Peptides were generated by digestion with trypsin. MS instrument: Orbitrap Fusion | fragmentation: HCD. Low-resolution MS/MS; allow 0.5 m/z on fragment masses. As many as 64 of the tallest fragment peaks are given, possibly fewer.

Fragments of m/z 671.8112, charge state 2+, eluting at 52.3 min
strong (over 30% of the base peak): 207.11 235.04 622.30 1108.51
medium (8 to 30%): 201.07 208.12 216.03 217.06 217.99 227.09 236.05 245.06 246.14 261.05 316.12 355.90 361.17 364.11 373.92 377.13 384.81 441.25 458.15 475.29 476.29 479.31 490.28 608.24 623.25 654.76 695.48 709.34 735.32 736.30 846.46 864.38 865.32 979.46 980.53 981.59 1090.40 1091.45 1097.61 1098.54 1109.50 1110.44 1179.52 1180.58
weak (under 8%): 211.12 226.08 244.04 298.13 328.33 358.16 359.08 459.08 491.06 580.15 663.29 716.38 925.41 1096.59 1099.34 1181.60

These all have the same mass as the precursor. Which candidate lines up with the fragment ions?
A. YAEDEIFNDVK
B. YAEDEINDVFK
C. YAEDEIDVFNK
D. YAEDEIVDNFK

Final answer: A, YAEDEIFNDVK.

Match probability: 99%
Fragment assignments: 207.11 (a2), 235.04 (b2), 1108.51 (y9), 622.30 (y5), 979.46 (y8), 1109.50 (y9+i), 246.14 (y2), 980.53 (y8+i), 1179.52 (y10), 623.25 (y5+i), 735.32 (y6), 864.38 (y7), 1180.58 (y10+i), 475.29 (y4), 217.06 (b2-H2O), 865.32 (y7+i), 361.17 (y3), 490.28 (y8^2), 736.30 (y6+i), 364.11 (b3), 1091.45 (y9-NH3), 458.15 (y4-NH3), 608.24 (b5), 580.15 (a5)